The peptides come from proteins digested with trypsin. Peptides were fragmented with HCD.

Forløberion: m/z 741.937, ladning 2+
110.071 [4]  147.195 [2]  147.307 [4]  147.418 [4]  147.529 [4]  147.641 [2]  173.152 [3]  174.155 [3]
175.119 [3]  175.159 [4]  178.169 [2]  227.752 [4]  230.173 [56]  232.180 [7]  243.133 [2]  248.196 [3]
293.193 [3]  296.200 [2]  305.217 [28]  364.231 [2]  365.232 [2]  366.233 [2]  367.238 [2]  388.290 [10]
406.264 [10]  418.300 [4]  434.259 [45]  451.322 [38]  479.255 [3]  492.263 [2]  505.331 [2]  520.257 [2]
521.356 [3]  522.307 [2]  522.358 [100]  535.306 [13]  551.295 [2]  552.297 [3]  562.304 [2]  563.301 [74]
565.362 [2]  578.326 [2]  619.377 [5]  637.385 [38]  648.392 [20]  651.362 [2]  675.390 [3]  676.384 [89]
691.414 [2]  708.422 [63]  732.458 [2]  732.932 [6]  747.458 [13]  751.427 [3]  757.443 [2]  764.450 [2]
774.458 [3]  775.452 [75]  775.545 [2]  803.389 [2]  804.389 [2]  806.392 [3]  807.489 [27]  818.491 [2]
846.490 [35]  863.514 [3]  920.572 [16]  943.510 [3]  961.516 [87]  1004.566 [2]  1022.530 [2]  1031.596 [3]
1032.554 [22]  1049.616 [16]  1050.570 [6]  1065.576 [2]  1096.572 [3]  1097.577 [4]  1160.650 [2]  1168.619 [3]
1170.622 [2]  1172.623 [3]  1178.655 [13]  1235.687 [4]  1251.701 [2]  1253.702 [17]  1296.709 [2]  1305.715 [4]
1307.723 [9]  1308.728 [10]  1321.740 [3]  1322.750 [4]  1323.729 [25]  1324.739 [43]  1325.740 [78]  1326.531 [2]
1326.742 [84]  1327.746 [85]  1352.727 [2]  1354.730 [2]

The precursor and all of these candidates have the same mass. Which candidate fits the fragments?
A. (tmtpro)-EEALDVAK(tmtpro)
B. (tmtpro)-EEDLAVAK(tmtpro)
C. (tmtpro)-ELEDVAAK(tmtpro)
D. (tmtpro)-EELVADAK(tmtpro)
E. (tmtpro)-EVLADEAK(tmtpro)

Candidate D: (tmtpro)-EELVADAK(tmtpro). b and y ions matched: 8 for A, 8 for B, 8 for C, 14 for D and 6 for E.

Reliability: very high
Assignments: y2 = 522.358, b3 = 676.384, b6 = 961.516, b4 = 775.452, b2 = 563.301, y4 = 708.422, b1 = 434.259, y1 = 451.322, y3 = 637.385, b5 = 846.490, tag ion = 305.217, y5 = 807.489, b7 = 1032.554, a3 = 648.392, y6 = 920.572, y7 = 1049.616, a4 = 747.458, a2 = 535.306, a1 = 406.264, prec-18^2+ = 732.932, y3-18 = 619.377, b6-18 = 943.510, a5 = 818.491, int(EL) = 243.133, a7 = 1004.566, b4-18 = 757.443, y2-17 = 505.331